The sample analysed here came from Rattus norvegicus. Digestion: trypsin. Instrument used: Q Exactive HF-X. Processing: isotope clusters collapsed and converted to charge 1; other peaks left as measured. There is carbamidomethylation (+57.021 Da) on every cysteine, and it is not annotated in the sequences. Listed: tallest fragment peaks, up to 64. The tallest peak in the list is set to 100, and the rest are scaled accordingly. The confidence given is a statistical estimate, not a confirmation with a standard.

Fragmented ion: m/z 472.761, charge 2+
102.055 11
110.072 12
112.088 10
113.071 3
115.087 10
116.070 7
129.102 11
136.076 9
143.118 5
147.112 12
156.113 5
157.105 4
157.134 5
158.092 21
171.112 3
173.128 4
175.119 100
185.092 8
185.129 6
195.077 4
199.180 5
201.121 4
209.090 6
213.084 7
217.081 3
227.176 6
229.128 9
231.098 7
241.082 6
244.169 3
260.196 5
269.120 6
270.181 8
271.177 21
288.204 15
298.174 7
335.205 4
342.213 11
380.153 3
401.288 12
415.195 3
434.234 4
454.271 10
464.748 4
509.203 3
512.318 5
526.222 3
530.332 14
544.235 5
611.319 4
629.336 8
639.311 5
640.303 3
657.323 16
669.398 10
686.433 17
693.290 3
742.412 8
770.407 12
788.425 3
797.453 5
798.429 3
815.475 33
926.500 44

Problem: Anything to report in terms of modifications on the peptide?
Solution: No modification to report.

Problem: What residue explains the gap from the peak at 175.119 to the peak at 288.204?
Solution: Subtraction gives 113.085, which matches the residue mass of leucine or isoleucine (L/I) (113.084).

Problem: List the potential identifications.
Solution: EERELLR (confident, 99%)

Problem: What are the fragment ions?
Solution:
a1: 102.055
imm(R-NH3): 112.088
y1-NH3: 158.092
y1: 175.119
int(LL-CO): 199.180
int(LL): 227.176
a2: 231.098
b2-H2O: 241.082
y2-NH3: 271.177
y2: 288.204
y5-NH3++: 335.205
y3: 401.288
b3: 415.195
y4-H2O: 512.318
b4-H2O: 526.222
y4: 530.332
b4: 544.235
b5-H2O: 639.311
b5: 657.323
y5: 686.433
a6: 742.412
b6: 770.407
y6: 815.475

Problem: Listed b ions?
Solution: b3, b4, b5 and b6.

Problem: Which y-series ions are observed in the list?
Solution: y1, y2, y3, y4, y5 and y6.